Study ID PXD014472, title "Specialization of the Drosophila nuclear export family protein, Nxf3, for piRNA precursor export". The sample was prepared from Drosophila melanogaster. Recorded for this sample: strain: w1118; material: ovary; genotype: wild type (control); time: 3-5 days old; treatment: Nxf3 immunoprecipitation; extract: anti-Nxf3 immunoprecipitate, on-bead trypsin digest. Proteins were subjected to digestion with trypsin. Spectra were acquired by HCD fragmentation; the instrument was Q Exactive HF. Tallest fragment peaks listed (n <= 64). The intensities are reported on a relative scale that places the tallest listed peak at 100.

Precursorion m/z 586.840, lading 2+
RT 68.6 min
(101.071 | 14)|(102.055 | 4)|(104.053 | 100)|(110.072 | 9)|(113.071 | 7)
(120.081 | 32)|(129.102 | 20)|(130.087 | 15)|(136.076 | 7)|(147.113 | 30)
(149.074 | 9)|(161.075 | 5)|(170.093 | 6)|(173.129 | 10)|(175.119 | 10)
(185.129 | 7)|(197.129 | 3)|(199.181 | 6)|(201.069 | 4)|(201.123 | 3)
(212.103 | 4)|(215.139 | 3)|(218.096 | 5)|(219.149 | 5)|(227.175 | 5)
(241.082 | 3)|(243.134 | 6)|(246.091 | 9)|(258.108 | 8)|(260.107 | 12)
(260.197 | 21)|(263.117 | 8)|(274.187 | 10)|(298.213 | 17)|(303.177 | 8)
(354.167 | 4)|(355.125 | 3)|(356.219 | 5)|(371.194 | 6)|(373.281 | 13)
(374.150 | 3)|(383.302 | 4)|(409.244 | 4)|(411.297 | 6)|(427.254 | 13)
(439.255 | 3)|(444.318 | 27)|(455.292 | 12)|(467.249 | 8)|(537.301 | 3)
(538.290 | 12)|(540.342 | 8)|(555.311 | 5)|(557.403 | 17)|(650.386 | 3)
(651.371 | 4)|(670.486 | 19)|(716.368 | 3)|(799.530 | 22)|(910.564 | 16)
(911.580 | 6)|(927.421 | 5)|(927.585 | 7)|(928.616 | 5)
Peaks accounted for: 101.071 (immonium Q), 102.055 (immonium E), 104.053 (immonium M), 129.102 (y1-H2O), 130.087 (y1-NH3), 147.113 (y1), 185.129 (internal IA), 199.181 (internal LI-CO), 215.139 (internal EL-CO), 218.096 (a3), 227.175 (internal LI), 243.134 (internal EL), 246.091 (b3), 258.108 (internal QE), 260.107 (internal MQ), 260.197 (y2), 298.213 (internal LIA), 356.219 (internal ELI), 371.194 (internal QEL), 373.281 (y3), 374.150 (b4), 411.297 (internal LIAL), 427.254 (internal ELIA), 444.318 (y4), 455.292 (y8-H2O++), 557.403 (y5), 670.486 (y6), 799.530 (y7), 910.564 (y8-NH3), 927.585 (y8)
Candidates, best first:
- GGMQELIALIK (99%)
Formula: C52H93N13O15S; Explained intensity: 67%; Source protein: Replication factor C subunit 1 (Gnf1, P35600); Taxon: Drosophila melanogaster; Order not shown by the fragments: G1-M3